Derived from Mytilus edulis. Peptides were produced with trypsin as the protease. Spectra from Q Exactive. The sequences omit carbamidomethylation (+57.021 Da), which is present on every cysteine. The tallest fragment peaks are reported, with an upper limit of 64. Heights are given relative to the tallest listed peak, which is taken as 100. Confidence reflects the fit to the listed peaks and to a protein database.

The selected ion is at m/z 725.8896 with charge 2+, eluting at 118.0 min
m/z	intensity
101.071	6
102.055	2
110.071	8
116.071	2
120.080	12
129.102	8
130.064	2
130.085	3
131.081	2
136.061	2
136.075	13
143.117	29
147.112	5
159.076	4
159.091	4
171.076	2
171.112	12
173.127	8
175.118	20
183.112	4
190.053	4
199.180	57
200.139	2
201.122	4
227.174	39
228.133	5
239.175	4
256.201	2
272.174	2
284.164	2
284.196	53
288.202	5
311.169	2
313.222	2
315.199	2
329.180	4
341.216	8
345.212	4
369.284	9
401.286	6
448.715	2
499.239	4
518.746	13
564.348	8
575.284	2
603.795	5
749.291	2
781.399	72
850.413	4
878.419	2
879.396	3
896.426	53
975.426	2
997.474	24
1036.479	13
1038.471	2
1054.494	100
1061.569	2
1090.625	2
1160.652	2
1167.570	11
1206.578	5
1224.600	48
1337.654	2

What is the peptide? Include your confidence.
LLGIGTN[+0.9840]GCYLIR
Confidence in the match: very high, 99%

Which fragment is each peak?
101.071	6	?
102.055	2	?
110.071	8	?
116.071	2	?
120.080	12	?
129.102	8	?
130.064	2	?
130.085	3	?
131.081	2	internal GT-CO
136.061	2	?
136.075	13	Y immonium
143.117	29	internal LG-CO
147.112	5	?
159.076	4	internal GT
159.091	4	?
171.076	2	?
171.112	12	internal LG
173.127	8	?
175.118	20	y1
183.112	4	?
190.053	4	?
199.180	57	a2
200.139	2	?
201.122	4	?
227.174	39	b2
228.133	5	internal GIG
239.175	4	?
256.201	2	a3
272.174	2	?
284.164	2	?
284.196	53	b3
288.202	5	y2
311.169	2	?
313.222	2	?
315.199	2	?
329.180	4	internal GIGT
341.216	8	internal LGIG
345.212	4	?
369.284	9	?
401.286	6	y3
448.715	2	y7²⁺
499.239	4	y8²⁺
518.746	13	y9-H2O²⁺
564.348	8	y4
575.284	2	y10-H2O²⁺
603.795	5	y11-H2O²⁺
749.291	2	?
781.399	72	y6
850.413	4	?
878.419	2	?
879.396	3	y7-NH3
896.426	53	y7
975.426	2	?
997.474	24	y8
1036.479	13	y9-H2O
1038.471	2	?
1054.494	100	y9
1061.569	2	?
1090.625	2	?
1160.652	2	?
1167.570	11	y10
1206.578	5	y11-H2O
1224.600	48	y11
1337.654	2	?